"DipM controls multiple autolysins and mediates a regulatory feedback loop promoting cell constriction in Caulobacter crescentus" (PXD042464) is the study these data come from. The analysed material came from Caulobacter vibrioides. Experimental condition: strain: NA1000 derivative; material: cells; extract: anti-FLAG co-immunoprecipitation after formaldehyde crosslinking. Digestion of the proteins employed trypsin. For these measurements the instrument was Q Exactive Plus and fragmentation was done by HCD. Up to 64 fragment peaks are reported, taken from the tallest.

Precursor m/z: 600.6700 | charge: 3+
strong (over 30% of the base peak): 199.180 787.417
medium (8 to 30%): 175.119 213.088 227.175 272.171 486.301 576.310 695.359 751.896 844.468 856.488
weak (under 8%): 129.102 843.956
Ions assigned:
y1: 175.119
a2: 199.180
b2: 227.175
y6: 576.310
y13^2: 695.359
y14^2: 751.896
y15^2: 787.417
y16^2: 843.956
Suggested sequence: LLALEREQASLSGSIGR
Match probability: 0.90
Molecular formula: C76H134N24O26
Theoretical neutral mass: 1798.9901 Da
Precursor mass error: -1.1 ppm
Matched intensity: 79%
Cleavages seen: 6 of 16
Protein match: Membrane fusion protein (MFP) family protein (rsaE, A0A0H3C6E1)
Order not shown by the fragments: E5-L11, S12-G16